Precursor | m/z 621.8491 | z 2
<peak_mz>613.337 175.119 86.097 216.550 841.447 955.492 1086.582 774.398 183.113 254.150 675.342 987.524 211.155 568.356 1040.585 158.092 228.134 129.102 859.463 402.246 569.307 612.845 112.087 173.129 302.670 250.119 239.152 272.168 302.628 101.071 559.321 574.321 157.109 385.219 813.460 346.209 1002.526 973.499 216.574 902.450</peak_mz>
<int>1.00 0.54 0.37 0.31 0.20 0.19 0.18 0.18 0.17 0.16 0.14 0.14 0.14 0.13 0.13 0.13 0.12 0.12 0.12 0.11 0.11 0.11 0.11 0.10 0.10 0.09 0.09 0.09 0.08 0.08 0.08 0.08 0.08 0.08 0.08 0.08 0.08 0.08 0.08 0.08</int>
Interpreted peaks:
L/I immonium: 86.097
Q immonium: 101.071
R-17 immonium: 112.087
y1-18: 157.109
y1-17: 158.092
y1: 175.119
internal VQ: 228.134
b2-17: 239.152
y3-17: 385.219
y3: 402.246
b5: 568.356
p-18^2: 612.845
p-17^2: 613.337
y6: 675.342
a8: 813.460
b8: 841.447
y8: 859.463
b9: 955.492
y9: 987.524
y10: 1086.582
Peptide candidates:
- RVQAIGSENLR (99%)
Molecular formula: C51H91N19O17
Mass error: -0.3 ppm
Share of listed intensity explained: 63%
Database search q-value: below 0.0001
Residues the ladder does not order: A4-I5, G6-E8
Likely interfering peptide: VTAAQAEVEAQK/2 at m/z 622.83, with y3 346.209, y5 574.321, y7 774.398, y9 973.499

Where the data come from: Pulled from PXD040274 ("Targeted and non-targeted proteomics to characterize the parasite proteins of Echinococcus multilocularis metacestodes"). Source species: Echinococcus multilocularis. Vesicle tissue lysed in 8 M urea, reduced, alkylated, short SDS-PAGE, lane cut into five slices, in-gel trypsin digestion; nanoLC C18 40-min gradient on Q Exactive, data-dependent top-10 label-free acquisition. Recorded for this sample: material: metacestode vesicle tissue; method: nanoLC C18, Q Exactive, data-dependent label-free. Proteins were proteolysed with trypsin. Fragmented using HCD.